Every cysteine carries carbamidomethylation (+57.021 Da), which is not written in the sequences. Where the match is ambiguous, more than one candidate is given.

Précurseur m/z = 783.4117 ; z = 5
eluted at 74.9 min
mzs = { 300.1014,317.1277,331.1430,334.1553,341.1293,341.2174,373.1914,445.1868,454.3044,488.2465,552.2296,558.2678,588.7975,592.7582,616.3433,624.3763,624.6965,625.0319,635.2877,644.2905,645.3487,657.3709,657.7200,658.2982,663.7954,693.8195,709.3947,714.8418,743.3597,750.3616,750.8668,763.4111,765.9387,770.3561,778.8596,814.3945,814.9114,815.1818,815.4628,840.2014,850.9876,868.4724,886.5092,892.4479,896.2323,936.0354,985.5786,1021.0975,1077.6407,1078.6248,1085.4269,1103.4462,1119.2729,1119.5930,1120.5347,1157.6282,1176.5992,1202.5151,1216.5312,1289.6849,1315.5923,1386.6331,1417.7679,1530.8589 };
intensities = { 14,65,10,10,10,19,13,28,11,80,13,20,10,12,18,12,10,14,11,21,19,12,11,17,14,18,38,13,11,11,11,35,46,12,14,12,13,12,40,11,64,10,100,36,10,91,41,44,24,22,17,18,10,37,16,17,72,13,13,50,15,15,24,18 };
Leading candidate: NAMQIVGFMDHEAESVLAVVAAVLKLGNIEFKPESR
Estimated confidence: 0.99
Modified residues: none
Theoretical neutral mass: 3912.0278 Da
Error: -1.4 ppm
Matched intensity: 69%
Bonds covered: 19 of 35
Order not fixed by the main ion series: N1-M3, V6-V16, N28-I29, P33-R36
Assignments: 488.2465 y4, 616.3433 y5 +K, 763.4111 y6 +F, 892.4479 y7 +E, 1119.5930 y9 +NI, 1176.5992 y10 +G, 588.7975 y10++, 1289.6849 y11 +L, 645.3487 y11++, 1417.7679 y12 +K, 709.3947 y12++, 1530.8589 y13 +L, 765.9387 y13++, 815.4628 y14++ +V, 850.9876 y15++ +A, 886.5092 y16++ +A, 936.0354 y17++ +V, 985.5786 y18++ +V, 1021.0975 y19++ +A, 1077.6407 y20++ +L, 1119.2729 y31+++, 317.1277 b3 +NAM, 445.1868 b4 +Q, 558.2678 b5 +I, 300.1014 b3-NH3, 331.1430 internal AMQ, 341.2174 internal QIV, 373.1914 internal MQI

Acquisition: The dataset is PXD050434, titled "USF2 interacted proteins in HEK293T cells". organism=Homo sapiens. Recorded for this sample: strain: HEK293T; material: cells; genotype: overexpression of GFP-USF2; treatment: GFP-Trap pull-down (bait GFP-USF2); extract: GFP-Trap eluate. Protein digestion was performed with trypsin. Precursors were fragmented using HCD; instrument: Orbitrap Exploris 240.